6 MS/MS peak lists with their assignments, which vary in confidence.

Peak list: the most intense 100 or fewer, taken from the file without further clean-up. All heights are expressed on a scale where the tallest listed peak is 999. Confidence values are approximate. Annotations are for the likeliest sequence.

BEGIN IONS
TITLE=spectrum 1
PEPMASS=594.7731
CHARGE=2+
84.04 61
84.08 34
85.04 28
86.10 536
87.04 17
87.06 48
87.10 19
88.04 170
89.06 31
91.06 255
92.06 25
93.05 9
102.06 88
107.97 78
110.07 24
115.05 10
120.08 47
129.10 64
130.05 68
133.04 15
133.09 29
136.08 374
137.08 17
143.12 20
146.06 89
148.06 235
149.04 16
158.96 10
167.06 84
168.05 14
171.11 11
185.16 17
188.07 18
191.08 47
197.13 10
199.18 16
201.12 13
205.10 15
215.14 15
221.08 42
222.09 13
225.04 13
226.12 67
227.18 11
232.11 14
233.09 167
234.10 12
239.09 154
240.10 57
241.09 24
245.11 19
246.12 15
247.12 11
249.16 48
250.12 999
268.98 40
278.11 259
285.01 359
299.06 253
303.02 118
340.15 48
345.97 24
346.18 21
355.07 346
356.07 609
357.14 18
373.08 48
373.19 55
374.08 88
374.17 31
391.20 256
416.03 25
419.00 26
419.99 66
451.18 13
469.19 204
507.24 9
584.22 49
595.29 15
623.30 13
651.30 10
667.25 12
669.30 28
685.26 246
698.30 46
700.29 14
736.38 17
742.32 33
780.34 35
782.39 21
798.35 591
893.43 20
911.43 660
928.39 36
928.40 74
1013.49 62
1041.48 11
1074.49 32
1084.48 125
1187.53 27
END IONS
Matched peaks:
148.06 → y1 +E
469.19 → y4 +E[Cation:Na]GL
584.22 → y5 +D
685.26 → y6 +T
798.35 → y7 +L
911.43 → y8 +L
1074.49 → y9 +Y
278.11 → b2 +NY
391.20 → b3 +L
928.40 → b8
1041.48 → b9 +L
130.05 → y1-H2O
451.18 → y4-H2O
667.25 → y6-H2O
780.34 → y7-H2O
893.43 → y8-H2O
373.19 → b3-H2O
374.17 → b3-NH3
87.06 → a1
250.12 → a2
1013.49 → a9
143.12 → int GL-CO
171.11 → int GL
197.13 → int LT-H2O
199.18 → int LL-CO
215.14 → int LT
227.18 → int LL
84.04 → immonium E-H2O
86.10 → immonium L/I
88.04 → immonium D
102.06 → immonium E
136.08 → immonium Y
87.10 → immonium L/I+i
137.08 → immonium Y+i
Likeliest peptide: NYLLTDEGLE with a sodium ion in place of a proton (+21.982 Da); the site is not settled
Reliability: strong, 90%

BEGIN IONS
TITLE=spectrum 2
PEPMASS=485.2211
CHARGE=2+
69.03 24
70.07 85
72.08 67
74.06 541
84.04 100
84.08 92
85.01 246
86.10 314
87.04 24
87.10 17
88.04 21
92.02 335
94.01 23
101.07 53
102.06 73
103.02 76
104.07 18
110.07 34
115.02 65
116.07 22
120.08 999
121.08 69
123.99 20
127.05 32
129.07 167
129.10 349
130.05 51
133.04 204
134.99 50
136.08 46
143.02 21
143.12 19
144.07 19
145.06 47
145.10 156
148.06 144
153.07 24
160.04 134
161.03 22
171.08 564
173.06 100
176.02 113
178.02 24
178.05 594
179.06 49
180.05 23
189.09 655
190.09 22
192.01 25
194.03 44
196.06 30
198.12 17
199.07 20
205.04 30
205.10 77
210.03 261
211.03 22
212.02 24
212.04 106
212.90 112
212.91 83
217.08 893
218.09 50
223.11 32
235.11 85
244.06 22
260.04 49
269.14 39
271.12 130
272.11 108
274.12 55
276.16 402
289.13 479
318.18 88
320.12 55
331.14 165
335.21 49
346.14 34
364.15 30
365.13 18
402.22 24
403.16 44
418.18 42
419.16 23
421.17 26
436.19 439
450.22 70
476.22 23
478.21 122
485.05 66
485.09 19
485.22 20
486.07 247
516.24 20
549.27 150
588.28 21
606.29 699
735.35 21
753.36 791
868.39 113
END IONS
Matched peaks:
148.06 → y1 +E
276.16 → y2 +K
436.19 → y3 +C[Carbamidomethyl]
549.27 → y4 +L
606.29 → y5 +G
753.36 → y6 +F
868.39 → y7 +D
217.08 → b2 +TD
364.15 → b3 +F
421.17 → b4 +G
130.05 → y1-H2O
418.18 → y3-H2O
419.16 → y3-NH3
588.28 → y5-H2O
735.35 → y6-H2O
199.07 → b2-H2O
346.14 → b3-H2O
403.16 → b4-H2O
516.24 → b5-H2O
74.06 → a1
189.09 → a2
476.22 → prec-H2O²⁺
485.22 → prec²⁺
205.10 → int FG
274.12 → int LC[Carbamidomethyl]
289.13 → int C[Carbamidomethyl]K
318.18 → int FGL
320.12 → int DFG
331.14 → int GLC[Carbamidomethyl]
402.22 → int LC[Carbamidomethyl]K
478.21 → int FGLC[Carbamidomethyl]
84.04 → immonium E-H2O
84.08 → immonium K-NH3
86.10 → immonium L/I
88.04 → immonium D
102.06 → immonium E
120.08 → immonium F
133.04 → immonium C(cam)
87.10 → immonium L/I+i
121.08 → immonium F+i
190.09 → a2+i
218.09 → b2+i
Likeliest peptide: TDFGLC[Carbamidomethyl]KE
Reliability: very strong, 99%
Modified residues: carbamidomethylation on C6
Error: +0.3 ppm
Explained intensity: 61%
Cleavages seen: 7 of 7

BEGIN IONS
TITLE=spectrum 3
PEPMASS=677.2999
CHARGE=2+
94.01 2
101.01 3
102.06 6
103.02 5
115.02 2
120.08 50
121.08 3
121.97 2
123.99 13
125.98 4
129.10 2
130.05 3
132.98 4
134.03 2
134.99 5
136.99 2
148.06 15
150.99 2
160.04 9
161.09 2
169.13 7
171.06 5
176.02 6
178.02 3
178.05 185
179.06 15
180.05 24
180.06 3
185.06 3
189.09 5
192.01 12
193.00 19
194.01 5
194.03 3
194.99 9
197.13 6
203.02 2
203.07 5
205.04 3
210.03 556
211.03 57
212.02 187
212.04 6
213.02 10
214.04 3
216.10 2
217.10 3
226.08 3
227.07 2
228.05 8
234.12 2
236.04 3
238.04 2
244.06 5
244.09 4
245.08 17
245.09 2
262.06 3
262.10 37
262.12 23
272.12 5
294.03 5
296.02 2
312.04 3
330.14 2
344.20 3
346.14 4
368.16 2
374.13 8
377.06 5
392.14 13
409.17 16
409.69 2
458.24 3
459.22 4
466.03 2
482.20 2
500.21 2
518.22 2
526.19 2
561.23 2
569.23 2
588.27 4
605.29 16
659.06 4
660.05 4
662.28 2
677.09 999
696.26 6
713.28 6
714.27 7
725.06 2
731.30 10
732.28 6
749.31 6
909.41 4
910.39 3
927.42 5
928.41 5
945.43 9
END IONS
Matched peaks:
148.06 → y1 +E
262.10 → y2 +N
409.17 → y3 +F
605.29 → y5 +PV
189.09 → b2 +ST
518.22 → b6
662.28 → b8 +SG
749.31 → b9 +S
945.43 → b11 +PV
130.05 → y1-H2O
244.09 → y2-H2O
245.08 → y2-NH3
392.14 → y3-NH3
588.27 → y5-NH3
272.12 → b3-H2O
500.21 → b6-H2O
731.30 → b9-H2O
732.28 → b9-NH3
927.42 → b11-H2O
928.41 → b11-NH3
161.09 → a2
102.06 → immonium E
120.08 → immonium F
121.08 → immonium F+i
Likeliest peptide: STTGGNSGSPVFNE
Reliability: strong, 90%
Modified residues: none
Error: +0.6 ppm
Explained intensity: 9%
Cleavages seen: 7 of 13

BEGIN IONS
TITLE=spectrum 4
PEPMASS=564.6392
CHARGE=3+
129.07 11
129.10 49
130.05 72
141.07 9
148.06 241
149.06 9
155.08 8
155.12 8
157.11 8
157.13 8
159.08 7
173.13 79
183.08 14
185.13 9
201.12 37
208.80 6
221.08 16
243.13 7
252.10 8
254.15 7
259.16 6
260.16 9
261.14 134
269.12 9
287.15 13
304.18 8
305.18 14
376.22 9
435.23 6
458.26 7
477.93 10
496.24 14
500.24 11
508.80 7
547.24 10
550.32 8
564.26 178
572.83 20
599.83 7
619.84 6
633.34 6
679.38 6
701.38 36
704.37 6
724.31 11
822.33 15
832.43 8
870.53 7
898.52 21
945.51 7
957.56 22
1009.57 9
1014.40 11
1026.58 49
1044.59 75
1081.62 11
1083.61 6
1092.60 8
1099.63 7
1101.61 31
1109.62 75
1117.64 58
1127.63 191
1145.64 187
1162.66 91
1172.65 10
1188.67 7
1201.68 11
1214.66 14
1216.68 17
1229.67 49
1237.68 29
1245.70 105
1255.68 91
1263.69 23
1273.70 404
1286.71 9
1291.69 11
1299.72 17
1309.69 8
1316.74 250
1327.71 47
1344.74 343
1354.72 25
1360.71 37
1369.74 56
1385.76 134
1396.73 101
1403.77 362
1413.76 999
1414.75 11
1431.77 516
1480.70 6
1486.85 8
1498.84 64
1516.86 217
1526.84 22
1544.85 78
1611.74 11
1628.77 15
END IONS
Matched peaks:
148.06 → y1 +E
261.14 → y2 +I
870.53 → b7
957.56 → b8 +S
1044.59 → b9 +S
1145.64 → b10 +T
1273.70 → b11 +Q
1344.74 → b12 +A
1431.77 → b13 +S
1544.85 → b14 +I
130.05 → y1-H2O
243.13 → y2-H2O
1026.58 → b9-H2O
1127.63 → b10-H2O
1255.68 → b11-H2O
1327.71 → b12-NH3
1413.76 → b13-H2O
1526.84 → b14-H2O
1117.64 → a10
1245.70 → a11
1316.74 → a12
1403.77 → a13
1516.86 → a14
141.07 → int AS-H2O
159.08 → int AS
173.13 → int LS-CO
201.12 → int LS
149.06 → y1+i
1414.75 → b13-H2O+i
Likeliest peptide: RAK[Carbamidomethyl]RTLSSSTQASIE
Reliability: very weak, 35%
Other possibilities: RAK[Carbamidomethyl]RTLSSSTQASLE [very weak, 35%]; other [very weak, 30%]

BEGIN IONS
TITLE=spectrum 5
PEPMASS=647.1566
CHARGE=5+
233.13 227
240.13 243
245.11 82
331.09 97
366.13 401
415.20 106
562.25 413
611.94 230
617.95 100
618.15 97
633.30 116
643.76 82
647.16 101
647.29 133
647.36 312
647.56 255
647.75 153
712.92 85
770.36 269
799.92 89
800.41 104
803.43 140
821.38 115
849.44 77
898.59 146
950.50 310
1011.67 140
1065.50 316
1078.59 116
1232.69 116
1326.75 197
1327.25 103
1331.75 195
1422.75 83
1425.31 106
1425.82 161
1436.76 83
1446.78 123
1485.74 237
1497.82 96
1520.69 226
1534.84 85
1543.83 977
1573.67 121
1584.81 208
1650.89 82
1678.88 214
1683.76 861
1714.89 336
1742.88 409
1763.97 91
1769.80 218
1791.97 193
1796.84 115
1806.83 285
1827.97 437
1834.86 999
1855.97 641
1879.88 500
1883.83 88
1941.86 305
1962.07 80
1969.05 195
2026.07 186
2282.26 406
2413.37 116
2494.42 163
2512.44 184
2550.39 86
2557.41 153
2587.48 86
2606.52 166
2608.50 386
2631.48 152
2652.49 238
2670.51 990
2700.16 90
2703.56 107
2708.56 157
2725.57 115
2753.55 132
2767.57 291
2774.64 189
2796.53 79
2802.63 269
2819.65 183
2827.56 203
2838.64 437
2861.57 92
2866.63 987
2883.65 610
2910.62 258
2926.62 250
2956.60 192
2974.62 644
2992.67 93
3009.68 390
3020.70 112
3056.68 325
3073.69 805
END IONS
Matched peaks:
366.13 → y2 +W[Dioxidation]E
562.25 → y4 +PV
803.43 → y6 +KL
950.50 → y7 +F
1078.59 → y8 +K
2631.48 → y22
2974.62 → y25 +LDD
3073.69 → y26 +V
1742.88 → b16
1855.97 → b17 +I
1969.05 → b18 +I
2026.07 → b19 +G
2282.26 → b21 +KK
2557.41 → b23 +FK
2670.51 → b24 +L
2767.57 → b25 +P
2866.63 → b26 +V
1422.75 → y24-NH3²⁺
2910.62 → y25-CH4SO
2956.60 → y25-H2O
3009.68 → y26-CH4SO
3056.68 → y26-NH3
240.13 → b3-H2O
1436.76 → b14-CH4SO
1678.88 → b16-CH4SO
1791.97 → b17-CH4SO
1962.07 → b19-CH4SO
2606.52 → b24-CH4SO
2652.49 → b24-H2O
1326.75 → b24-H2O²⁺
2703.56 → b25-CH4SO
2802.63 → b26-CH4SO
1425.31 → b26-NH3²⁺
3020.70 → b27-CH4SO
1714.89 → a16
1827.97 → a17
2838.64 → a26
643.76 → prec-NH3⁵⁺
647.16 → prec⁵⁺
415.20 → int PVW[Dioxidation]
647.36 → prec⁵⁺+i
647.56 → prec⁵⁺+2i
647.75 → prec⁵⁺+3i
1327.25 → b24-H2O²⁺+i
Likeliest peptide: GTVLDDSRARGKPM[Oxidation]ELIIGKKFKLPVW[Dioxidation]E
Reliability: strong, 85%
Other possibilities: other [very weak, 15%]
Modified residues: oxidation on M14 and dioxidation on W27
Error: -0.6 ppm
Explained intensity: 52%
Cleavages seen: 14 of 27

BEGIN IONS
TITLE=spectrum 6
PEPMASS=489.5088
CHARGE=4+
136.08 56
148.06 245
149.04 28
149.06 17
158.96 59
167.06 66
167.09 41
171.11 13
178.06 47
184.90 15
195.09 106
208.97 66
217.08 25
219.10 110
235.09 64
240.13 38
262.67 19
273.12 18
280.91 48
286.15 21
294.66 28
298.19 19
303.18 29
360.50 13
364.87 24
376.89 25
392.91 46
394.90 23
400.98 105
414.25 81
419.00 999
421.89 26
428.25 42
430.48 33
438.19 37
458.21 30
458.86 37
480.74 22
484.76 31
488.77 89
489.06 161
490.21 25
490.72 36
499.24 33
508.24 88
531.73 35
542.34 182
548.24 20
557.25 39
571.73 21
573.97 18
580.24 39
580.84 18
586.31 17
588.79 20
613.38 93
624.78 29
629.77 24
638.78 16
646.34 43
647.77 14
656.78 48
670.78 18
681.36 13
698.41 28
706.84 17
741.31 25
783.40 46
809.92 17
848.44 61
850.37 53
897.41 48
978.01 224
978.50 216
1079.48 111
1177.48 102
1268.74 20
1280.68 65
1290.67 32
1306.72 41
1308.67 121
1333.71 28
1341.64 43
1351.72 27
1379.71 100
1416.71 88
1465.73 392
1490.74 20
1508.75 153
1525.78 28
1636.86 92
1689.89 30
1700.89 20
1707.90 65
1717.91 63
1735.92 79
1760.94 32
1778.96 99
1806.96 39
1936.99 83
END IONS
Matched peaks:
148.06 → y1 +E
219.10 → y2 +A
646.34 → y6
783.40 → y7 +H
1341.64 → y13
706.84 → y14²⁺ +A
286.15 → b2 +RE
414.25 → b3 +K
542.34 → b4 +K
613.38 → b5 +A
586.31 → b11²⁺
1308.67 → b12 +H
1379.71 → b13 +A
1508.75 → b14 +E
1636.86 → b15 +K
1735.92 → b16 +V
1806.96 → b17 +A
428.25 → y4-H2O
262.67 → b4-H2O²⁺
298.19 → b5-H2O²⁺
1290.67 → b12-H2O
681.36 → b13-H2O²⁺
1490.74 → b14-H2O
809.92 → b15-H2O²⁺
1717.91 → b16-H2O
1280.68 → a12
1351.72 → a13
1778.96 → a17
484.76 → prec-H2O⁴⁺
149.06 → y1+i
Likeliest peptide: REKKAGSGKNDHAEKVAE as its M+1 isotope
Reliability: very strong, 99%
Modified residues: none
Explained intensity: 29%
Cleavages seen: 11 of 17

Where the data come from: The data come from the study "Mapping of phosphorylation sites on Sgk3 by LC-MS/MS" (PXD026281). The sample is from Homo sapiens. Affinity- and ion-exchange-purified Sgk3 was reduced, alkylated with iodoacetamide, digested with GluC in urea/ammonium bicarbonate, and desalted on C18 stagetips. Nano-LC on a C18 column with a 60 min gradient, then data-dependent HCD on a Q Exactive HF or HF-X. The peptides come from proteins digested with Glu-C. The peak lists were processed by MaxQuant, which moves fragments of known charge to their 1+ m/z.